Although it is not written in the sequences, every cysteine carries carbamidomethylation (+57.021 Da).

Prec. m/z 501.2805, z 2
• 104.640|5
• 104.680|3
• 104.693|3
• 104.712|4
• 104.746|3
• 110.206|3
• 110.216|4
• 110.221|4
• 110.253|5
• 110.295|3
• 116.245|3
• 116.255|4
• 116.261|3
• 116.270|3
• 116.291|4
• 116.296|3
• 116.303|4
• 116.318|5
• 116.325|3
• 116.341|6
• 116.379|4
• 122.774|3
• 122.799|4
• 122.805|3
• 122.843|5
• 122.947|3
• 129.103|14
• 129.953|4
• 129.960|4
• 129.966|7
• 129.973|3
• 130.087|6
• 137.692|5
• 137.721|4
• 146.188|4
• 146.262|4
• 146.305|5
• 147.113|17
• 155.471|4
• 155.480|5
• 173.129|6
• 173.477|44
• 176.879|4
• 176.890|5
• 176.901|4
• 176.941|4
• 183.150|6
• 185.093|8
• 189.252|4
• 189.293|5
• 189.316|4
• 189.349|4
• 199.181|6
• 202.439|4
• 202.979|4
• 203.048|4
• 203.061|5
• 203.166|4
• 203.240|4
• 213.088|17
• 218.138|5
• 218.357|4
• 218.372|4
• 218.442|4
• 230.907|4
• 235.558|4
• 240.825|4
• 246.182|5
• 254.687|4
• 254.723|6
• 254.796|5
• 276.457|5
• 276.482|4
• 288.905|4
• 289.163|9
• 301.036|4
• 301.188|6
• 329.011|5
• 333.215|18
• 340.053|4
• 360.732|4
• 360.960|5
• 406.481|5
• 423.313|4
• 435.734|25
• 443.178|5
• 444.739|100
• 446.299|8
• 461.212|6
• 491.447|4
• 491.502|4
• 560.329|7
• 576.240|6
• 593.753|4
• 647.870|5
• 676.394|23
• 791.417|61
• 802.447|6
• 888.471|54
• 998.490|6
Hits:
1. LPDTELSVK: 0.99
Mods: none
Elemental formula: C44H76N10O16
Calculated monoisotopic mass: 1000.5441 Da
Precursor mass error: +2.4 ppm
Share of listed intensity explained: 47%
Bond coverage: 7 of 8
From protein: Ech hydrogenase, subunit EchE, putative (DVU_0430, Q72EY8)
Taxon: Nitratidesulfovibrio vulgaris
Neutral mass: 1000.546 Da
Peak annotations:
mz,ion
129.103,y1-H2O
130.087,y1-NH3
147.113,y1
183.150,a2
185.093,internal PD-CO
213.088,internal PD
246.182,y2
333.215,y3
435.734,y8-H2O²⁺
443.178,internal PDTE
444.739,y8²⁺
446.299,y4
676.394,y6
791.417,y7
888.471,y8

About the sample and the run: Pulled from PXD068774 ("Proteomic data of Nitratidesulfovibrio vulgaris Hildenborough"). Species: Nitratidesulfovibrio vulgaris str. Hildenborough. Cell pellets freeze-thaw lysed, deoxycholate, DTT/IAA, in-solution trypsin digestion, BSA spike, C18 ziptip desalting; nanoLC C18 120-min gradient, Orbitrap Fusion positive mode, CID MS2 in ion trap, label-free. Conditions of this sample: strain: Hildenborough DSM 644; material: whole cell pellet; treatment: no sulfamethoxazole; dose: 0 µM; medium: hydrogen, acetate, sulfate; time: day 31, late stationary phase; extract: tryptic digest of crude extract. Peptides were generated by digestion with trypsin. MS instrument: Orbitrap Fusion | fragmentation: HCD.